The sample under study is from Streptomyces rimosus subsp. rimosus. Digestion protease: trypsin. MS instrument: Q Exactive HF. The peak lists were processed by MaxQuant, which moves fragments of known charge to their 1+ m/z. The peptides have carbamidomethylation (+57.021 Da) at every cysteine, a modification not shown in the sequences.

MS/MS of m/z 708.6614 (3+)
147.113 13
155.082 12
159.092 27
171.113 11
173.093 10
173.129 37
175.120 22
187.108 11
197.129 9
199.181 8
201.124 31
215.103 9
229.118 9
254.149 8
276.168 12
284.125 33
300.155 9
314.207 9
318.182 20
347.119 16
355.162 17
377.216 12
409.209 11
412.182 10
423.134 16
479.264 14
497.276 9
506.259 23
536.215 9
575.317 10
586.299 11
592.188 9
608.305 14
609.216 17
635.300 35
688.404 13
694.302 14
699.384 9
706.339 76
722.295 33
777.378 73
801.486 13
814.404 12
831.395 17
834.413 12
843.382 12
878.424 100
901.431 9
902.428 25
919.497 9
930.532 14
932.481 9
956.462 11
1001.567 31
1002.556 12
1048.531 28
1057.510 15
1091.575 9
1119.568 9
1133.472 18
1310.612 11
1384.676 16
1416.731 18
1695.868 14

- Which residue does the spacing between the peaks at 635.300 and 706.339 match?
  Measured gap 71.039 versus residue mass 71.037: a match to alanine (A).

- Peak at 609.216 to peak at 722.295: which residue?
  Gap 113.079: leucine or isoleucine (L/I), residue mass 113.084.

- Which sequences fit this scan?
  WCFDIPGEAGLTAAEETTR
ID confidence: secure, 99%

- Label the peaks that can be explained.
  internal-PG 155.082 | imm. W 159.092 | internal-GL 171.113 | internal-TA 173.093 | y1 175.120 | internal-DI-CO 201.124 | internal-DI 229.118 | y2 276.168 | internal-PGE 284.125 | b2 347.119 | internal-PGEA 355.162 | y3 377.216 | internal-PGEAG 412.182 | internal-CFD 423.134 | y4 506.259 | internal-CFDI 536.215 | b4 609.216 | y5 635.300 | a5 694.302 | y6 706.339 | b5 722.295 | y7 777.378 | y8 878.424 | y10 1048.531 | y11 1119.568 | b10 1133.472 | y14-H2O 1384.676

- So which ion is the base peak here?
  The peak at m/z 878.424 is y8: the last 8 residues (TAAEETTR), charge 1+.

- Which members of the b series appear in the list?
  b2, b4, b5 and b10.

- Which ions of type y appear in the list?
  y1, y2, y3, y4, y5, y6, y7, y8, y10 and y11.